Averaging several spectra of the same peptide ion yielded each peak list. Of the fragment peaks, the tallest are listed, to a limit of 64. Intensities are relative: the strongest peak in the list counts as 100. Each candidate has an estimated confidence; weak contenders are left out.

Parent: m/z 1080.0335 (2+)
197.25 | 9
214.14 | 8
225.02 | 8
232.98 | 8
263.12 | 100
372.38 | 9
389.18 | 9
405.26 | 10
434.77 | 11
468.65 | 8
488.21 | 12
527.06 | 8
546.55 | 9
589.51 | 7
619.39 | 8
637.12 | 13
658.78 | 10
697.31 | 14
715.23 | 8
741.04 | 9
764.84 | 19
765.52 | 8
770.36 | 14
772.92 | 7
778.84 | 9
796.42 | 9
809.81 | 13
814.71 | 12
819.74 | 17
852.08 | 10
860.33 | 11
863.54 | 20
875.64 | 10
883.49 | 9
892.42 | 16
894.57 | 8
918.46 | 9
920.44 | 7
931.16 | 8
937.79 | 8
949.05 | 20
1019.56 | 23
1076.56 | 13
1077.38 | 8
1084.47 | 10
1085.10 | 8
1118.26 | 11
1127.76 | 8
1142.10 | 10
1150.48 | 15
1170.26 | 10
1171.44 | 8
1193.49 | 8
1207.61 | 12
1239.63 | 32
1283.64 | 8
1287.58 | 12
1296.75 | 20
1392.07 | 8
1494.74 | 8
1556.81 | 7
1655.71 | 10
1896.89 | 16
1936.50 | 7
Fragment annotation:
m/z 263.12: y2
m/z 1019.56: b10
m/z 1076.56: b11
m/z 1556.81: b15
m/z 1655.71: b16
m/z 1896.89: b18
m/z 949.05: b18++
m/z 488.21: b5-H2O
m/z 863.54: y7 or b8
m/z 892.42: a9 or b17++
m/z 1239.63: y11 or b12
m/z 1296.75: y12 or b13
m/z 1077.38: b11 isotope
Suggested sequence: FGSTLGHYGVGYGPYVQLPF - 0.99
Mods: none; Monoisotopic mass: 2158.0524 Da; Explained intensity: 37%; Bond coverage: 5 of 19; Source protein: Intermembrane phospholipid transport system lipoprotein MlaA (mlaA, P76506)

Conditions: Species sampled: Escherichia coli. The data were collected using HCD fragmentation. The fragment scans are low resolution (about ±0.5 m/z).